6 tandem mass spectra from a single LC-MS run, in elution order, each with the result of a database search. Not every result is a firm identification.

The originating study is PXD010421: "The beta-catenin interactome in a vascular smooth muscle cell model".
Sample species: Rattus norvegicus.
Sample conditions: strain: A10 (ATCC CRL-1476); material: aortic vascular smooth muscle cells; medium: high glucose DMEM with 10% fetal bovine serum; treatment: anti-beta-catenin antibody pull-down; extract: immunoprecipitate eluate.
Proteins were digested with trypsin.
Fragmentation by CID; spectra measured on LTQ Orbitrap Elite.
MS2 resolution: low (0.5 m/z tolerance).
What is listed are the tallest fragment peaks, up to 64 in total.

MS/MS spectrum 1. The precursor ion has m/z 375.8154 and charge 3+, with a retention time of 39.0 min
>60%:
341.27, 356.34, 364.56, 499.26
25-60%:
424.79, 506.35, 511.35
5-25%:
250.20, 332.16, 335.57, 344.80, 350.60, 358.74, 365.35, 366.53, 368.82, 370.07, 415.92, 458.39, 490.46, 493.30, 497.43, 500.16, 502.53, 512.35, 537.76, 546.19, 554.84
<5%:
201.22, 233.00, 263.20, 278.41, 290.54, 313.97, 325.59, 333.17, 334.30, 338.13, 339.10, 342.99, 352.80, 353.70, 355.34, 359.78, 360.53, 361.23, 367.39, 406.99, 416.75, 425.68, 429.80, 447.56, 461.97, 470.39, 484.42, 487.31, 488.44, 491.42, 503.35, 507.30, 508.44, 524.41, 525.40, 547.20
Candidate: not identified

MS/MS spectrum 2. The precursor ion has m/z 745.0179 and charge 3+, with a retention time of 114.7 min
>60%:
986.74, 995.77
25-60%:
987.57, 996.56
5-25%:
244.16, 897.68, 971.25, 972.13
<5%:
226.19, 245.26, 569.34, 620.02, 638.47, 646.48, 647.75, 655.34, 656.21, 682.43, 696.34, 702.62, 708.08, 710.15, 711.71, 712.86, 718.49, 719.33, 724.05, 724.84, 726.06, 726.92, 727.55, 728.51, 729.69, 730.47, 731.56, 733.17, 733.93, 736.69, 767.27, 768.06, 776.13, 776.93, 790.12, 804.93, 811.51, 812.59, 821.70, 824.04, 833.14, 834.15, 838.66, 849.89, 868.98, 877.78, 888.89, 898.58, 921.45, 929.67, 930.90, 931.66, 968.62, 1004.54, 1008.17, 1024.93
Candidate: EYFGQFGEIEAIELPIDPK and a calcium ion in place of two protons (+37.947 Da), position not fixed by the fragments
How sure: fairly high, 90%
Identified fragments: {"244.16": "y2", "569.34": "y5", "646.48": "b11-H2O++", "682.43": "y6", "811.51": "y7", "812.59": "y7 M+1", "824.04": "b14-H2O++", "833.14": "b14++", "868.98": "y15++", "897.68": "y16++", "971.25": "y17++", "986.74": "b17-H2O++", "995.77": "b17++ or y9"}

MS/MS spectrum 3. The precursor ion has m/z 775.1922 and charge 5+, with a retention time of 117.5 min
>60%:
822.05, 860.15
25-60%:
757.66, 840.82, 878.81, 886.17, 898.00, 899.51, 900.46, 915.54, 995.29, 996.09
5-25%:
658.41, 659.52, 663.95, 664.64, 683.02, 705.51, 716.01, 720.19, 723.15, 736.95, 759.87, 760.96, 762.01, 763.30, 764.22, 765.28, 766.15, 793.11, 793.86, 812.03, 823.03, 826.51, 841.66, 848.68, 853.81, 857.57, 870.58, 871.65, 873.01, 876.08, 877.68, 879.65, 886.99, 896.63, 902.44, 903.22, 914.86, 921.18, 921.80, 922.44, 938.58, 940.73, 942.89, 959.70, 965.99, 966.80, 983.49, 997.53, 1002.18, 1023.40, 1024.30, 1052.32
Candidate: unassigned

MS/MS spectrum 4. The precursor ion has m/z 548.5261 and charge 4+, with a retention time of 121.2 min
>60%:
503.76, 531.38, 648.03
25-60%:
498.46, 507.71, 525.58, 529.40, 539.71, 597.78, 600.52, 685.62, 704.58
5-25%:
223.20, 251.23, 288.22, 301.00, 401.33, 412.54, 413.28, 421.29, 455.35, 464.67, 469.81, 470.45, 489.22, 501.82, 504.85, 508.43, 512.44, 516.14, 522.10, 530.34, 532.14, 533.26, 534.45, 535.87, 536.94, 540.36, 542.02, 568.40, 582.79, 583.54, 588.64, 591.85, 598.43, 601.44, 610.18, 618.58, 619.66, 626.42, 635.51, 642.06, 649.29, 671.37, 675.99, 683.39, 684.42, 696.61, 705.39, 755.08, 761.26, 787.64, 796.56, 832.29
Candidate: HILGFDTGDAVLNEAAQILR + a calcium ion in place of two protons (+37.947 Da) (site open)
How sure: fairly high, 90%
Identified fragments: {"223.20": "a2", "251.23": "b2", "288.22": "y2", "401.33": "y3", "512.44": "y4-NH3", "529.40": "y4", "533.26": "b10++", "568.40": "b5", "582.79": "b11++", "600.52": "y5", "601.44": "y5 M+1", "671.37": "y6", "675.99": "y12++", "683.39": "b6", "684.42": "b6 M+1", "704.58": "y13++", "755.08": "y14++", "761.26": "b14++", "796.56": "b15++", "832.29": "b16++"}

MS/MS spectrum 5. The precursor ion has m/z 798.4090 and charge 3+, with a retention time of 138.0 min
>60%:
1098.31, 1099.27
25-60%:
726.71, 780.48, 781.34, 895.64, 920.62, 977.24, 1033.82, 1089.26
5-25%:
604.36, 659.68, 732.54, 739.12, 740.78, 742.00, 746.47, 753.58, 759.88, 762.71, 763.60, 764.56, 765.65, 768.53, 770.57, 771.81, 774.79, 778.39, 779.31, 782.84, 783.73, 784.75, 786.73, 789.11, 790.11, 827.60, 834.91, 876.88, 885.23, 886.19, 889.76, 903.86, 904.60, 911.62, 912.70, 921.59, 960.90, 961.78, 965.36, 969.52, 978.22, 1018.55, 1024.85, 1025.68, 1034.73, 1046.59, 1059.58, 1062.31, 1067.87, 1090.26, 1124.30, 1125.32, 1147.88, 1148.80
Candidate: VVELLADIVQNISLEDSQIEK + a calcium ion in place of two protons (+37.947 Da) (site open)
How sure: fairly high, 90%
Identified fragments: {"604.36": "y5", "827.60": "y14++", "885.23": "y15++", "895.64": "b16++", "911.62": "y16-H2O++", "920.62": "y16++", "977.24": "y17++", "1033.82": "y18++", "1059.58": "b19++", "1089.26": "y19-H2O++", "1098.31": "y19++", "1124.30": "b20++", "1147.88": "y20++"}

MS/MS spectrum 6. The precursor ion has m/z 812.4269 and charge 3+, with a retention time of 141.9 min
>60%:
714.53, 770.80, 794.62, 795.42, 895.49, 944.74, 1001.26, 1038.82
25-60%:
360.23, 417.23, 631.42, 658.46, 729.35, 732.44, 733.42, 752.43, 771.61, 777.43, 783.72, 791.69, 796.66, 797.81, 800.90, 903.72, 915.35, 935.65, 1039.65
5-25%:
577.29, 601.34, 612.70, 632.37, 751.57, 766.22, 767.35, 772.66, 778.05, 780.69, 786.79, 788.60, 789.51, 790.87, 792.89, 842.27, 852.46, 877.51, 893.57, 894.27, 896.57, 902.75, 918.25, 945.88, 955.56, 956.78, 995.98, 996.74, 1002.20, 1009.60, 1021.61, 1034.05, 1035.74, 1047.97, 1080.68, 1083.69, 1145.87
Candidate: (cam)-LSEDVGALIQC(cam)ALLYTTIGGQR
How sure: medium, 70%
Identified fragments: {"360.23": "y3", "417.23": "y4", "601.34": "b5", "631.42": "y6", "632.37": "y6 M+1", "714.53": "b13++", "729.35": "b7", "732.44": "y7", "733.42": "y7 M+1", "770.80": "b14++", "797.81": "y14++", "852.46": "b15++", "877.51": "y8-H2O", "895.49": "y8", "896.57": "y8 M+1", "918.25": "y17++", "944.74": "b17-H2O++", "955.56": "b9", "1001.26": "b18-H2O++", "1038.82": "b19++", "1083.69": "b10"}